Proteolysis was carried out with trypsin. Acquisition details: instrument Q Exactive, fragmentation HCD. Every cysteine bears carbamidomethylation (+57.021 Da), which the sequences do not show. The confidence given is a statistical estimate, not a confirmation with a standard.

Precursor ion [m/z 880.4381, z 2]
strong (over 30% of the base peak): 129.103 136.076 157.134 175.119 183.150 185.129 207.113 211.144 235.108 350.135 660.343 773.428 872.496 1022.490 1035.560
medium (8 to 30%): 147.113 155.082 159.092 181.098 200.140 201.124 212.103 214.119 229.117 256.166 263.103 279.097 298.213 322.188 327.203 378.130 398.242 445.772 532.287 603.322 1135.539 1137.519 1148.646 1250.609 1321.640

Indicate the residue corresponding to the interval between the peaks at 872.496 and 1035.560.
Spacing 163.064 -> tyrosine (Y), residue mass 163.063.

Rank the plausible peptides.
AYDFDLYVIGAGSGGVR - confident

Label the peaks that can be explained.
y(1) = 175.119, y(6) = 532.287, y(7) = 603.322, y(8) = 660.343, y(9) = 773.428, y(10) = 872.496, y(11) = 1035.560, y(12) = 1148.646, b(2) = 235.108, b(3) = 350.135, a(2) = 207.113, int(DL-28) = 201.124, int(GGV) = 214.119, int(DL) = 229.117, int(DF) = 263.103, int(YD) = 279.097, int(DFD) = 378.130, Imm-Y = 136.076

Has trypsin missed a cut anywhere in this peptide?
There are none.

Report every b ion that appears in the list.
b2 and b3.

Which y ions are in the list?
y1, y6, y7, y8, y9, y10, y11 and y12.